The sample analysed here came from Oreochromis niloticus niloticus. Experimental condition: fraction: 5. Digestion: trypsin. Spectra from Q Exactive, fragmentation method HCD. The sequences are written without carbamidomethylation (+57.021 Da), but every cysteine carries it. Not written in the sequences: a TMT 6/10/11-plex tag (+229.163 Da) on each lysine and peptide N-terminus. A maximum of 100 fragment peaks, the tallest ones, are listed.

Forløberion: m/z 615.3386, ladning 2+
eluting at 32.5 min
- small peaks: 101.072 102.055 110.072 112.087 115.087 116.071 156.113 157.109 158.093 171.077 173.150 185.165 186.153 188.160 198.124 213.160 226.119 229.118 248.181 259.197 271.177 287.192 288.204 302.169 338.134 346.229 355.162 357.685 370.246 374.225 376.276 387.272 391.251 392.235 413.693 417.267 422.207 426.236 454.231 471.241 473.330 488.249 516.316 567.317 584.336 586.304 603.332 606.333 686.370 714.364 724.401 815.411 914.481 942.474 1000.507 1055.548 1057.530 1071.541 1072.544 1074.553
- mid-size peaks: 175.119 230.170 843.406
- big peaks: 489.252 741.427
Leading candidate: GSDPQEVLR - near certain
PTMs: only the fixed ones; Precursor error: +1.0 ppm; Explained intensity: 79%; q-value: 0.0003; Observed mass: 1228.663 Da
Peak labels: {"y1 +R": 175.119, "y2 +L": 288.204, "y3 +V": 387.272, "y4 +E": 516.316, "y6 +PQ": 741.427, "b1 +G": 287.192, "b2 +S": 374.225, "b3 +D": 489.252, "b4 +P": 586.304, "b5 +Q": 714.364, "b6 +E": 843.406, "b7 +V": 942.474, "y1-H2O": 157.109, "y1-NH3": 158.093, "y2-NH3": 271.177, "y3-NH3": 370.246, "y6-NH3": 724.401, "b3-H2O": 471.241, "a1": 259.197, "a2": 346.229, "a5": 686.370, "a6": 815.411, "a7": 914.481, "p-H2O++": 606.333, "VL-CO internal": 185.165, "PQ-CO internal": 198.124, "VL internal": 213.160, "PQ internal": 226.119, "EV internal": 229.118, "PQE internal": 355.162, "PQEV internal": 454.231, "PQEVL internal": 567.317, "immonium Q": 101.072, "immonium E": 102.055, "immonium R-NH3": 112.087, "tag ion": 230.170}